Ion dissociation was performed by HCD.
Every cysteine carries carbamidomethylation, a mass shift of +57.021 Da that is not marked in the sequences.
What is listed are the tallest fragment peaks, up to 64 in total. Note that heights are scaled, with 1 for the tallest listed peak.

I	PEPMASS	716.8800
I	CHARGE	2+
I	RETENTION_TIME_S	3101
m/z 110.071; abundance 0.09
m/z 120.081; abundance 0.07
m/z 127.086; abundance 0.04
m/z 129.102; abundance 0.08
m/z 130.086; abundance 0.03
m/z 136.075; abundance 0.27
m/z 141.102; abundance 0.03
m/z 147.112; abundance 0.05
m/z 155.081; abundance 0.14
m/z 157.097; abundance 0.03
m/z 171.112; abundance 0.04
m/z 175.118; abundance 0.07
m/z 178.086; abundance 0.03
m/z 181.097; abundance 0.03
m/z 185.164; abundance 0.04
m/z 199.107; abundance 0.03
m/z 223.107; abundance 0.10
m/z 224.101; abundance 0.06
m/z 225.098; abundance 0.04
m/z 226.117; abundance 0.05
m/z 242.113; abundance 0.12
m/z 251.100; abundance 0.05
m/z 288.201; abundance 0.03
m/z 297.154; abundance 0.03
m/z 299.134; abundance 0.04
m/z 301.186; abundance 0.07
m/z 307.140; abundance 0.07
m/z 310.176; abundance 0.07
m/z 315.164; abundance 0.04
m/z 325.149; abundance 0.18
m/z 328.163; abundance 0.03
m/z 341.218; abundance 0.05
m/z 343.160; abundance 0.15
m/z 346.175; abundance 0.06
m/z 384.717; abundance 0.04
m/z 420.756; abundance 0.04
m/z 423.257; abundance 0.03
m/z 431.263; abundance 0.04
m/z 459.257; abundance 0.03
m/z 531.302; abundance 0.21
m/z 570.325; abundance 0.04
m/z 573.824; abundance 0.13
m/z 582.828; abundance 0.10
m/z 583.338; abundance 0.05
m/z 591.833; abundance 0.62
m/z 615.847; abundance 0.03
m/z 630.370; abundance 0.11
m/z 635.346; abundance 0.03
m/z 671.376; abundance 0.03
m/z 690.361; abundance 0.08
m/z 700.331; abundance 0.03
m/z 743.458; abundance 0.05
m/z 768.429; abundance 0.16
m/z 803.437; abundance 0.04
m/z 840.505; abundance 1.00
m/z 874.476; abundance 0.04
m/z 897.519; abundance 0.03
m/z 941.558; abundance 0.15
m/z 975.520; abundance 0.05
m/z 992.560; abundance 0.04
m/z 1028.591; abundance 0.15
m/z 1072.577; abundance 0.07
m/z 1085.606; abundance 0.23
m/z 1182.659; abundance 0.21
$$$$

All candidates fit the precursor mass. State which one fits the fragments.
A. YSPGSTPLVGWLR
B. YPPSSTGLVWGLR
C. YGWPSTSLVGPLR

Option: A; peptide: YSPGSTPLVGWLR. b and y ions matched to peaks: 14 for A, 6 for B and 3 for C.

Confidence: almost certain, 99%
Peaks accounted for:
127.086 → internal PG-CO
129.102 → internal VG-CO
136.075 → imm(Y)
155.081 → internal PG
157.097 → internal VG
171.112 → internal TP-CO
175.118 → y1
181.097 → internal TP-H2O
199.107 → internal TP
223.107 → a2
224.101 → internal SPG-H2O
242.113 → internal SPG
251.100 → b2
288.201 → y2
343.160 → internal PGST
420.756 → y7(2+)
531.302 → y4
582.828 → y11-H2O(2+)
591.833 → y11(2+)
630.370 → y5
635.346 → y12(2+)
743.458 → y6
840.505 → y7
941.558 → y8
1028.591 → y9
1085.606 → y10
1182.659 → y11